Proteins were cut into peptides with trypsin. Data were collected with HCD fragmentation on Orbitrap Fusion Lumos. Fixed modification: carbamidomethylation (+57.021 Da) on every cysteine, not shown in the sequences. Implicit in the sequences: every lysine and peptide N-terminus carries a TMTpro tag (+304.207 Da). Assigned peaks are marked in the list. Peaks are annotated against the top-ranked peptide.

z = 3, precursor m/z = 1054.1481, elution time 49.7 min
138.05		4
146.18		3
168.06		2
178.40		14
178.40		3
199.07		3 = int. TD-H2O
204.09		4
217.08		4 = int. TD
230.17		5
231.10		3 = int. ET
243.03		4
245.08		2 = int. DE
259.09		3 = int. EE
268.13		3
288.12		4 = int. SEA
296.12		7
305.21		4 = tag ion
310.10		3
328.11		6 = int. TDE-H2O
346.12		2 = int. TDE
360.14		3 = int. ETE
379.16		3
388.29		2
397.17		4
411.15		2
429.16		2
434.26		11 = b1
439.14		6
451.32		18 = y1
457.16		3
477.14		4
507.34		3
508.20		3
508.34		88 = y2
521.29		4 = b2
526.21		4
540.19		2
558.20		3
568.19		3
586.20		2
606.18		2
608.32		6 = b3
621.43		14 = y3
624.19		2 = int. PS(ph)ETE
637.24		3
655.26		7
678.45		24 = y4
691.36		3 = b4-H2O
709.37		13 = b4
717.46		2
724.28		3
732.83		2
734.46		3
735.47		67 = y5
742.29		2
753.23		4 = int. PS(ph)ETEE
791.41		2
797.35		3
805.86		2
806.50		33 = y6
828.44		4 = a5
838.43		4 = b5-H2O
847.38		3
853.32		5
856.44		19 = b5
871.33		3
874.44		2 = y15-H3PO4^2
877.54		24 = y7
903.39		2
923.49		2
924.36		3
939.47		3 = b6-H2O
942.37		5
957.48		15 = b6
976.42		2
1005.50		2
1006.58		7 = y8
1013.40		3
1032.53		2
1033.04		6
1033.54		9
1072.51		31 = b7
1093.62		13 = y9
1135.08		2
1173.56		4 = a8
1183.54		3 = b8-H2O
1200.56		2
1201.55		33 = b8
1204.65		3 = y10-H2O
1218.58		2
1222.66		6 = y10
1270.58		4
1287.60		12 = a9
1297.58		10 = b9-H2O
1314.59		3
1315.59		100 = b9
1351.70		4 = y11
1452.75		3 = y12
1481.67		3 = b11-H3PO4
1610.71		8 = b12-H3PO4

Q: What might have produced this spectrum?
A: ESSTFTDENPS(ph)ETEESEAAGGIGK, probability 99%

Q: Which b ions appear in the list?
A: b1, b2, b3, b4, b5, b6, b7, b8 and b9.

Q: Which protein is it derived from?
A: Isoform 3 of Ligand-dependent corepressor (LCOR, Q96JN0-3), residues 749 to 772.